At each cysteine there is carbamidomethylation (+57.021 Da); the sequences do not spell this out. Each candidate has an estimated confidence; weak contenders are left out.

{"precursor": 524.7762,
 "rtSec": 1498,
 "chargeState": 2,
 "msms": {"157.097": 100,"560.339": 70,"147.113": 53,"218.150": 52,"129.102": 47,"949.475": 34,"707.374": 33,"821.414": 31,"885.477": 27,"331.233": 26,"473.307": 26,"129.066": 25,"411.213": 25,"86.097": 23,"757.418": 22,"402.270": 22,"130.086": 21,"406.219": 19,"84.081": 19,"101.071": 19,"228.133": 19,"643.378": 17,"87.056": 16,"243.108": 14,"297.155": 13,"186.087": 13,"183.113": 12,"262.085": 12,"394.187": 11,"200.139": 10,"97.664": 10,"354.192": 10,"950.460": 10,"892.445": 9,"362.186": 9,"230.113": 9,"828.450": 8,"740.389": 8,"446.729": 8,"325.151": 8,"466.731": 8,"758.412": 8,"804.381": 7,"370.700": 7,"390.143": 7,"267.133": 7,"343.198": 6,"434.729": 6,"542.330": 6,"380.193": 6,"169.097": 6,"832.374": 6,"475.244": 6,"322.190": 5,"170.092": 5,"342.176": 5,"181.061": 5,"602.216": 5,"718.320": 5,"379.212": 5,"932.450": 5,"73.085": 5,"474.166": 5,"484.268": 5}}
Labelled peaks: y1 +K 147.113; y2 +A 218.150; y3 +L 331.233; y4 +A 402.270; y5 +A 473.307; y6 +S 560.339; y7 +M(ox) 707.374; y7 2+ 354.192; y8 +N 821.414; y8 2+ 411.213; y9 2+ +A 446.729; y10 +G 949.475; y10 2+ 475.244; b2 +VG 157.097; b3 +A 228.133; b4 +N 342.176; b8 718.320; y1-NH3 130.086; y6-H2O 542.330; y7-CH4SO 643.378; y7-CH4SO 2+ 322.190; y8-CH4SO 757.418; y8-CH4SO 2+ 379.212; y9-CH4SO 828.450; y10-CH4SO 885.477; y10-NH3 932.450; y10-NH3 2+ 466.731; b4-NH3 325.151; a2 129.102; a3 200.139; internal GA-CO 101.071; internal GA 129.066; internal AN 186.087; internal SAA 230.113; internal GAN 243.108; internal NM(ox) 262.085; internal SAAL 343.198; internal GANM(ox) 390.143; imm(K-NH3) 84.081; imm(L/I) 86.097; imm(N) 87.056
Top hit: VGANM(ox)SAALAK (prob. 99%)
Calculated mass: 1047.5383 Da; Intensity explained: 83%; Bonds covered: 10 of 10; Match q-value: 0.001

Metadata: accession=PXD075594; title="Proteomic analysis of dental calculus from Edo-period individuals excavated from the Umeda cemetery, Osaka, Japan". The peptides come from proteins digested with trypsin. The measurements used Q Exactive Plus as the mass spectrometer and HCD for fragmentation.